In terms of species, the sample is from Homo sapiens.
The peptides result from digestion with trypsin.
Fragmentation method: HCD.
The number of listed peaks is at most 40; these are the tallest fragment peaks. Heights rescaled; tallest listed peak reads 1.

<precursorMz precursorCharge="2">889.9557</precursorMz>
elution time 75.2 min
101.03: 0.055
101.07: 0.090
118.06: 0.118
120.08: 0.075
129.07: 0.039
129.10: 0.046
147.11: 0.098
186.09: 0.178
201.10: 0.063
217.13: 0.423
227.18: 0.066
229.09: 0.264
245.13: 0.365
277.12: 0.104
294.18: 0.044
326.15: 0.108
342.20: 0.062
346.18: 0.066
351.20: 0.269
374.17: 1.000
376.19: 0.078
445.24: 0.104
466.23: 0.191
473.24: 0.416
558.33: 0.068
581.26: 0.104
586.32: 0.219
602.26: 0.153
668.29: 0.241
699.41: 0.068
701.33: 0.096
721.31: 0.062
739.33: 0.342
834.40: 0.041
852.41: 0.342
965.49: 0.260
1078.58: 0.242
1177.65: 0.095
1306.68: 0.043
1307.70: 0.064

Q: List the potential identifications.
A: (carb)-GQPFEVLIIASDDGFK (high, 99%)

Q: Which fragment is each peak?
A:
m/z 374.17: int. PFE
m/z 217.13: int. PF-28
m/z 473.24: int. PFEV
m/z 245.13: int. PF
m/z 739.33: y7
m/z 852.41: y8
m/z 351.20: y3
m/z 229.09: b2
m/z 965.49: y9
m/z 1078.58: y10
m/z 668.29: y6
m/z 586.32: int. PFEVL
m/z 466.23: y4
m/z 602.26: b5
m/z 326.15: b3
m/z 277.12: int. FE
m/z 581.26: y5
m/z 147.11: y1
m/z 701.33: b6
m/z 1177.65: y11
m/z 101.07: immonium Q
m/z 376.19: int. FEV
m/z 120.08: immonium F
m/z 699.41: int. PFEVLI
m/z 227.18: int. LI
m/z 1307.70: y12 M+1
m/z 201.10: a2
m/z 342.20: int. EVL
m/z 721.31: y7-18
m/z 101.03: b1
m/z 129.10: y1-18
m/z 294.18: y2
m/z 1306.68: y12
m/z 834.40: y8-18